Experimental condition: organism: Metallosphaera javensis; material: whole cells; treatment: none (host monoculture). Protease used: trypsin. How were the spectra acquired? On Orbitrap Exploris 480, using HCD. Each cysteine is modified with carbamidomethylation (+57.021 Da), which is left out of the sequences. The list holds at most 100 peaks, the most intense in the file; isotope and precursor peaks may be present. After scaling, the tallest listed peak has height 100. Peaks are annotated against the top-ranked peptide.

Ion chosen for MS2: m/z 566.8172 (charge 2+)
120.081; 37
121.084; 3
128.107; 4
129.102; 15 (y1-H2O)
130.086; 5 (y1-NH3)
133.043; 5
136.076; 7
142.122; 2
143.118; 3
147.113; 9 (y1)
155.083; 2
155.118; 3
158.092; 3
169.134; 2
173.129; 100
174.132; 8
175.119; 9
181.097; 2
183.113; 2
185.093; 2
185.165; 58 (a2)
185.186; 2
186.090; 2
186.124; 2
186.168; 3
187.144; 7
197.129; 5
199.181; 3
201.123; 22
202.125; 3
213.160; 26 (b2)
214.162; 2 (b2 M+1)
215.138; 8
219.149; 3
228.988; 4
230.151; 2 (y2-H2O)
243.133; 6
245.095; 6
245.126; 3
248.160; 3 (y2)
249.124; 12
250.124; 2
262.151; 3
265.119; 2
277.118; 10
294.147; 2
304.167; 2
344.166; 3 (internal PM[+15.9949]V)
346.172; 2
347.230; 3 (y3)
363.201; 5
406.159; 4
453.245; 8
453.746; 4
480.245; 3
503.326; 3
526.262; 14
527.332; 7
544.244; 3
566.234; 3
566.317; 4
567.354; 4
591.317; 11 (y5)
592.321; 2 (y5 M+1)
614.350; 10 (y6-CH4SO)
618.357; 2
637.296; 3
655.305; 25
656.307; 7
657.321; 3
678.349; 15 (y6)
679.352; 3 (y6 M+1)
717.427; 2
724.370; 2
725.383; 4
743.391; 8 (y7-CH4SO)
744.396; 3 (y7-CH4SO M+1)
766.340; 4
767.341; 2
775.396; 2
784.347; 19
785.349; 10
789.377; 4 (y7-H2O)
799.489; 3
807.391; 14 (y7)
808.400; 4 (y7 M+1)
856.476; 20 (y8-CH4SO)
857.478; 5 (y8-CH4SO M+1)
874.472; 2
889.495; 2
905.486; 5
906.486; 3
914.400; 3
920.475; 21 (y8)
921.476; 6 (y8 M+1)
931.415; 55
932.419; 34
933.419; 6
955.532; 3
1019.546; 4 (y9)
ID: IVIESPM[+15.9949]VTK
Posterior probability: 99%
Mods: oxidation on M7; Chemical formula: C50H89N11O16S; Calculated monoisotopic mass: 1131.6209 Da; Matched intensity: 31%; Cleavages seen: 8 of 9; Order taken from the database: P6-M7
Probably mixed in: TVFEEYTSR (2+), giving 175.119 = y1, 201.123 = b2, 262.151 = y2, 363.201 = y3, 526.262 = y4, 655.305 = y5, 784.347 = y6, 931.415 = y7